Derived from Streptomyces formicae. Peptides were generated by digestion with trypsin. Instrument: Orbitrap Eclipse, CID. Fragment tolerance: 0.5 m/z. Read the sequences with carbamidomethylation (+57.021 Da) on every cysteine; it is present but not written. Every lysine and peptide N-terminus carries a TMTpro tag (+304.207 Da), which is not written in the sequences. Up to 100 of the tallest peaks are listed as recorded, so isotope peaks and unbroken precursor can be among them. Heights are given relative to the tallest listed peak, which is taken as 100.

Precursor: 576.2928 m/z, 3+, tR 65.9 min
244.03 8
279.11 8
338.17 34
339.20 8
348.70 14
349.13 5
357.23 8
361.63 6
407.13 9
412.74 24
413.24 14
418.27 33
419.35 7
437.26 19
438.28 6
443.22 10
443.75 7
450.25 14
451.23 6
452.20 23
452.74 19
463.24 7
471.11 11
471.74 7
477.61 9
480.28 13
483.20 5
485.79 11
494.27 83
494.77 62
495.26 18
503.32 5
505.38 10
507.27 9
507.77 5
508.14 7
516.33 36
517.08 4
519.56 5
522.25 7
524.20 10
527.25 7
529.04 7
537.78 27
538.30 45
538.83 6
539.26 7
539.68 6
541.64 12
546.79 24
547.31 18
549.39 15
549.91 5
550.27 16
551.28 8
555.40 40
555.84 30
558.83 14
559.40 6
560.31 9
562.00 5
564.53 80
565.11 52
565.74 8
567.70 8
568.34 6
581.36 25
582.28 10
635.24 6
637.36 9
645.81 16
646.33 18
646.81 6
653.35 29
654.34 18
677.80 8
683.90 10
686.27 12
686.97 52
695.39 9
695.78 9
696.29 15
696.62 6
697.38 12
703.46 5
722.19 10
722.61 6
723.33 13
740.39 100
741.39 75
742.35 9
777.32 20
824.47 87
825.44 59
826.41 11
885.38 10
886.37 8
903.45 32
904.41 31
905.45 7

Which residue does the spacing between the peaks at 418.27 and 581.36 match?
Observed 163.09, residue mass 163.06, matched to tyrosine (Y).

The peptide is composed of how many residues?
The peptide is 11 residues long.

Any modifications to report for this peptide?
No, none.

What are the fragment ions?
338.17 = y2, 437.26 = y3, 538.30 = y4, 653.35 = y5, 740.39 = y6, 903.45 = y7, 452.20 = y7(2+), 516.33 = y8(2+), 418.27 = b1, 581.36 = b2, 824.47 = b4, 494.27 = b5(2+), 537.78 = b6(2+), 645.81 = b8(2+), 695.39 = b9(2+), 438.28 = y3 13C, 582.28 = b2 13C, 825.44 = b4 13C

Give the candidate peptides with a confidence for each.
1. LYDQYSDTVYR, 0.99

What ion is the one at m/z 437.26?
The peak at m/z 437.26 comes from y3, that is, the last 3 residues (VYR), charge 1+.

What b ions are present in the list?
b1, b2, b4, b5, b6, b8 and b9.

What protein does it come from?
Putative RNA polymerase sigma factor (KY5_4536c, A0A291QDJ5), residues 113 to 123; number of other genes with the same peptide: 1.

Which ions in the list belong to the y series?
y2, y3, y4, y5, y6, y7 and y8.